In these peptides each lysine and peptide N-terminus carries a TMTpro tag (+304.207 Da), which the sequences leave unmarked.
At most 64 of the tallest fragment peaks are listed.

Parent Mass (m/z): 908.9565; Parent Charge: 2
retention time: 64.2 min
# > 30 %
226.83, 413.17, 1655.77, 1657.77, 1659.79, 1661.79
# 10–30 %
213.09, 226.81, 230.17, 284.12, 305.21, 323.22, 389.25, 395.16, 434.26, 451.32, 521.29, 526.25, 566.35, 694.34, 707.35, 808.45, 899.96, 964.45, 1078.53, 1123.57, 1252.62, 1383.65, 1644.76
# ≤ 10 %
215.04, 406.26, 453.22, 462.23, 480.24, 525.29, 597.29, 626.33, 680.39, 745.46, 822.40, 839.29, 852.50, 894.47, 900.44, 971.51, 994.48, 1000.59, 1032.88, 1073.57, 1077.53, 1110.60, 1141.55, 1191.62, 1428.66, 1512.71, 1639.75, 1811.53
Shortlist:
1) EMEQTAFSAELTR (confidence 99%)
PTMs: only the fixed ones; Elemental formula: C71[13C]7H126N18[15N]2O27S; Precursor error: -0.7 ppm; Cleavages seen: 8 of 12
Peaks accounted for: 305.21: tag ion, 389.25: y3, 406.26: a1, 434.26: b1, 694.34: b3, 822.40: b4, 894.47: y8, 899.96: p-18^2+, 900.44: p-17^2+, 994.48: b6, 1123.57: y10, 1141.55: b7, 1252.62: y11, 1383.65: y12, 1428.66: b10

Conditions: Digestion was done with trypsin. The peptides were measured on Orbitrap Fusion Lumos.